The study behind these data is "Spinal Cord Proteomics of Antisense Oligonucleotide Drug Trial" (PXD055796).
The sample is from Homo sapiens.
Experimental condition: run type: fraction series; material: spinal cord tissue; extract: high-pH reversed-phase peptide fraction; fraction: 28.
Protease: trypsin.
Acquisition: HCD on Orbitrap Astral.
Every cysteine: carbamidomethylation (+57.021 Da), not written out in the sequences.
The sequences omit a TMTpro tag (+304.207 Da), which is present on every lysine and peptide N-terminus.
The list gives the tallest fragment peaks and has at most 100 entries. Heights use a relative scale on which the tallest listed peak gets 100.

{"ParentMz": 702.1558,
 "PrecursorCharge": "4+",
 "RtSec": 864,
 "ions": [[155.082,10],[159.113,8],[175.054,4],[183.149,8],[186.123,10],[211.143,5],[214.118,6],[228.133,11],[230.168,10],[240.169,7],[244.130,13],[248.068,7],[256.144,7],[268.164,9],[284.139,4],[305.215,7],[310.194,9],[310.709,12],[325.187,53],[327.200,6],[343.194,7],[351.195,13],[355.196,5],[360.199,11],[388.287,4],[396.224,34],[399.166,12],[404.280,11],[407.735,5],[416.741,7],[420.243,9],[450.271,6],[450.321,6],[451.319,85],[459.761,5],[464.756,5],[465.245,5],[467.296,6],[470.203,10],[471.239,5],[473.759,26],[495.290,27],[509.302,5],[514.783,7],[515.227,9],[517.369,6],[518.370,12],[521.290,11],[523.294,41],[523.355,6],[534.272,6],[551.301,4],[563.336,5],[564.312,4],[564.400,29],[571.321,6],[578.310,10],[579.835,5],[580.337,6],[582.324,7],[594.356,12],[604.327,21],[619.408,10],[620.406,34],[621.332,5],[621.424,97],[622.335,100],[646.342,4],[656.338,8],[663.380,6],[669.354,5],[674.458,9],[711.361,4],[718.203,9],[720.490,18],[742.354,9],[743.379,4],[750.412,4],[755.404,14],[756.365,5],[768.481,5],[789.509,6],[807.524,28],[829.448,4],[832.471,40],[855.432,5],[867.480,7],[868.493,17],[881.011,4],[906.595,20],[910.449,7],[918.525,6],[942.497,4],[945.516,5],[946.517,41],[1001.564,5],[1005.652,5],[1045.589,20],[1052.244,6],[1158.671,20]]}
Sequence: DTTPLNVLCSPGIQVVSVGIK
Confidence in the match: confident, 99%
Precursor error: -0.9 ppm | Intensity explained: 59% | Bond coverage: 14 of 20 | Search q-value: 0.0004 | Species: Homo sapiens | Residues whose order the peaks leave open: P4-L5, C9-Q14
Identified fragments: internal-PG (155.08), internal-PL-CO (183.15), internal-NV-CO (186.12), internal-PL (211.14), internal-NV (214.12), internal-LN (228.13), internal-SVG (244.13), internal-CS (248.07), internal-PGI (268.16), intact tag (305.22), internal-PLN (325.19), internal-LNV (327.20), internal-SPGI (355.20), internal-PGIQ (396.22), b(1) (420.24), y(1) (451.32), internal-PGIQV (495.29), b(2) (521.29), y(2) (564.40), internal-PGIQVV (594.36), b(3)-H2O (604.33), y(3) (621.42), b(3) (622.34), y(4) (720.49), y(5)-H2O (789.51), y(5) (807.52), b(5) (832.47), y(14)++ (881.01), y(6) (906.60), a(6) (918.53), b(6) (946.52), y(7) (1005.65), b(7) (1045.59), b(8) (1158.67)